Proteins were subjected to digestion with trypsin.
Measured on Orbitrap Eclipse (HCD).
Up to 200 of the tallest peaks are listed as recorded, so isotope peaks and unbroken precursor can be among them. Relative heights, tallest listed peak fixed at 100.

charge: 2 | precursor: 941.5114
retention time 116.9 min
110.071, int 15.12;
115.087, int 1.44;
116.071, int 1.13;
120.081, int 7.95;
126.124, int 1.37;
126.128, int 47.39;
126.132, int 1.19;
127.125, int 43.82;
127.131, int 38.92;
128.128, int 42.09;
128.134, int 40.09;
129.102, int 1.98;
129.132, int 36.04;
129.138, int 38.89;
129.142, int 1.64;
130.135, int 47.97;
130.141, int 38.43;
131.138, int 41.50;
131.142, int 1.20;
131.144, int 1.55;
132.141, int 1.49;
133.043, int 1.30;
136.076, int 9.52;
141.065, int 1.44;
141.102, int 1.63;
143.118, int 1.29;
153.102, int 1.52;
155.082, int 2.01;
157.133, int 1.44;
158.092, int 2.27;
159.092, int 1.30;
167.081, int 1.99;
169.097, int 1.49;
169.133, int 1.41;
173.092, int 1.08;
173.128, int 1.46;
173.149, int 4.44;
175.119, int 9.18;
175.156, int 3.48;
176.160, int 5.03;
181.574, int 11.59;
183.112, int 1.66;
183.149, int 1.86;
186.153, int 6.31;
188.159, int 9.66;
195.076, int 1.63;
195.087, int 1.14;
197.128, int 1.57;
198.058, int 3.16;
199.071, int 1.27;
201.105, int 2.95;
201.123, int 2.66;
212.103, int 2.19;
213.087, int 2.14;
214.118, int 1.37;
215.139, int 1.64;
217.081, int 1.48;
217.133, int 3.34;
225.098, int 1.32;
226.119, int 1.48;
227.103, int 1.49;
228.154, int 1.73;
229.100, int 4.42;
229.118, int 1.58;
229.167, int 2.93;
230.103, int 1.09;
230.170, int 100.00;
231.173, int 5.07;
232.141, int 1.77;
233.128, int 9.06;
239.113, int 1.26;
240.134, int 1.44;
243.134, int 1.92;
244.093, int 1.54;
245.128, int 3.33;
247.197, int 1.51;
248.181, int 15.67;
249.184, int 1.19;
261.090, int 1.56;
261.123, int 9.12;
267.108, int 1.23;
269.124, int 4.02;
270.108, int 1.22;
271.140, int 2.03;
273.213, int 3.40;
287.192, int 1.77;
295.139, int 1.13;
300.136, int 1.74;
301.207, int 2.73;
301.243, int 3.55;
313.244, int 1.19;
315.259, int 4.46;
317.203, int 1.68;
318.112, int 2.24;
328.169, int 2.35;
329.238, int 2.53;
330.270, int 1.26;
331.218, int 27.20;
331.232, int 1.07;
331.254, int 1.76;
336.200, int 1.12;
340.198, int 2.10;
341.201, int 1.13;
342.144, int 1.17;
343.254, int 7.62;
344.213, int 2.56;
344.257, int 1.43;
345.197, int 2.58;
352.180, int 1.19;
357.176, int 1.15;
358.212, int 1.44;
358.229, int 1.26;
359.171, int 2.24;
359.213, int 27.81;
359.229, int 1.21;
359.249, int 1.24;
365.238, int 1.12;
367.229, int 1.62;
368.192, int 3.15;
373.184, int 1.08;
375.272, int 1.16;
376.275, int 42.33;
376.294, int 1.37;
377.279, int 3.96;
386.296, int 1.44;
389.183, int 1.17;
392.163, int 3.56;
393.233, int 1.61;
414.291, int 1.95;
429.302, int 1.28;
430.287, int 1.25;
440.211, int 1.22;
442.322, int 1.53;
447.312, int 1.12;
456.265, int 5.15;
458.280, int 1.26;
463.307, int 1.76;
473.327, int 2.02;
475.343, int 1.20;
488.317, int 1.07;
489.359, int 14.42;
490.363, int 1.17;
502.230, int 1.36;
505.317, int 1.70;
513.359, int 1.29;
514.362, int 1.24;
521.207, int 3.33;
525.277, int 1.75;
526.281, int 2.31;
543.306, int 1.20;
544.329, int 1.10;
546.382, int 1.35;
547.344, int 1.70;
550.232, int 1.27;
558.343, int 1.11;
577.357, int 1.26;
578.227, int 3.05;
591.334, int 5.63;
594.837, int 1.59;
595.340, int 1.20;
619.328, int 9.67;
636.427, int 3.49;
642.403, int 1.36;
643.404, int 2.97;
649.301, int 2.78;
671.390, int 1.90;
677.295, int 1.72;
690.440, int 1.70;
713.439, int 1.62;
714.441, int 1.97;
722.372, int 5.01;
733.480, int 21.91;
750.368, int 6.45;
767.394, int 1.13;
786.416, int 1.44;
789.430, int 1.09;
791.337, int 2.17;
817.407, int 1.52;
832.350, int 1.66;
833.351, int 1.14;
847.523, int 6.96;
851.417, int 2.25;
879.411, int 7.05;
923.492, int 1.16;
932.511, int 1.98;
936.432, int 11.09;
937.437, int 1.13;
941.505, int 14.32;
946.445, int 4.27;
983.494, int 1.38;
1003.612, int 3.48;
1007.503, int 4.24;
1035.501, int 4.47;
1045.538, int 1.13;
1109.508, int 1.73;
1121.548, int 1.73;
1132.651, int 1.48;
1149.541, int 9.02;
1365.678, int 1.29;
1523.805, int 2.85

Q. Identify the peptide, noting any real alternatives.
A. [+229.1629]-EPYMEGVNPFIK[+229.1629]
Reliability: near certain, 99%

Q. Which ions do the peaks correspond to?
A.
y1: 376.275
y2: 489.359
y3: 636.427
y4: 733.480
y5: 847.523
y7: 1003.612
y8: 1132.651
y11: 1523.805
b1: 359.213
b2: 456.265
b3: 619.328
b4: 750.368
b5: 879.411
b6: 936.432
b7: 1035.501
b8: 1149.541
y1-NH3: 359.249
a1: 331.218
a3: 591.334
a4: 722.372
a5: 851.417
a7: 1007.503
a8: 1121.548
p-H2O^2: 932.511
int. GVN: 271.140
int. MEG: 318.112
int. PFI: 358.212
int. NPF: 359.171
int. GVNP: 368.192
int. PYM: 392.163
int. PYME: 521.207
int. PYMEG: 578.227
int. PYMEGV: 677.295
imm. F: 120.081
imm. Y: 136.076
whole tag: 230.170
reporter: 126.124
reporter: 126.128
reporter: 126.132
reporter: 127.125
reporter: 127.131
reporter: 128.128
reporter: 128.134
reporter: 129.132
reporter: 129.138
reporter: 129.142
reporter: 130.135
reporter: 130.141
reporter: 131.138
reporter: 131.142
reporter: 131.144
reporter+i: 132.141
whole tag+i: 231.173
y1+i: 377.279
y2+i: 490.363
b6+i: 937.437

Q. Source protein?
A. Ras GTPase-activating protein 1 (Rasa1, E9PYG6), residues 941 to 952.

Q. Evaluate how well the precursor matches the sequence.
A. The m/z should be 941.5129 in theory, so the error is -1.6 ppm.

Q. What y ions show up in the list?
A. y1, y2, y3, y4, y5, y7, y8 and y11.